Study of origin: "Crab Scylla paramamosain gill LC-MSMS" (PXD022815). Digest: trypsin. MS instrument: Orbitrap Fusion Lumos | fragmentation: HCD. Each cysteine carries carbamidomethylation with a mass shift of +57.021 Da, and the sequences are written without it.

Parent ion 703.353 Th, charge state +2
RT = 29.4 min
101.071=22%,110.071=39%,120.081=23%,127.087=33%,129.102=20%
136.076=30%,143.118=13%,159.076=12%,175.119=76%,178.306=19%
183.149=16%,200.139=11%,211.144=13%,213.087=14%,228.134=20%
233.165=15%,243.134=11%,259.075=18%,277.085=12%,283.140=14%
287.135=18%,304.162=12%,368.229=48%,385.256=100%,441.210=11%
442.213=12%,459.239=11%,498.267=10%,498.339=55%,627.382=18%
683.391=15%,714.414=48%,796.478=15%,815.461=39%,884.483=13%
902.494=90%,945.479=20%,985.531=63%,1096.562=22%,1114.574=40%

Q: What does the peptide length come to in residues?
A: The peptide has 13 residues.

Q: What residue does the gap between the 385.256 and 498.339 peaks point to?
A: The gap amounts to 113.083; the matching residue is leucine or isoleucine (L/I) at residue mass 113.084.

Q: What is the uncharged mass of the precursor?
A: Computed: 1404.691 Da. Method: (m/z − 1.00728) × 2.

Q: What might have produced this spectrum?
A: GGIEM(+15.99)STSEIPIR
Chance of being right: 0.99

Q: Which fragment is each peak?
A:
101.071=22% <?>,110.071=39% <?>,120.081=23% <?>,127.087=33% <?>,129.102=20% <?>
136.076=30% <?>,143.118=13% <?>,159.076=12% <?>,175.119=76% <y1>,178.306=19% <?>
183.149=16% <int(IP-CO)>,200.139=11% <a3>,211.144=13% <int(IP)>,213.087=14% <?>,228.134=20% <b3>
233.165=15% <?>,243.134=11% <int(IE)>,259.075=18% <int(EM(+15.99)-H2O)>,277.085=12% <int(EM(+15.99))>,283.140=14% <?>
287.135=18% <?>,304.162=12% <?>,368.229=48% <y3-NH3>,385.256=100% <y3>,441.210=11% <?>
442.213=12% <?>,459.239=11% <?>,498.267=10% <?>,498.339=55% <y4>,627.382=18% <y5>
683.391=15% <?>,714.414=48% <y6>,796.478=15% <?>,815.461=39% <y7>,884.483=13% <y8-H2O>
902.494=90% <y8>,945.479=20% <?>,985.531=63% <y9-CH4SO>,1096.562=22% <?>,1114.574=40% <y10-CH4SO>

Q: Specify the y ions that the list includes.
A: y1, y3, y4, y5, y6, y7 and y8.

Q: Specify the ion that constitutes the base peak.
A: m/z: 385.256 | Ion: y3 | Description: the last 3 residues (PIR), charge 1+

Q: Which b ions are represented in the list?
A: b3.

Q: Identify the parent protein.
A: Eukaryotic translation initiation factor 2 subunit 1 (O3P69_012163, A0AAW0TBZ8), residues 212 to 224.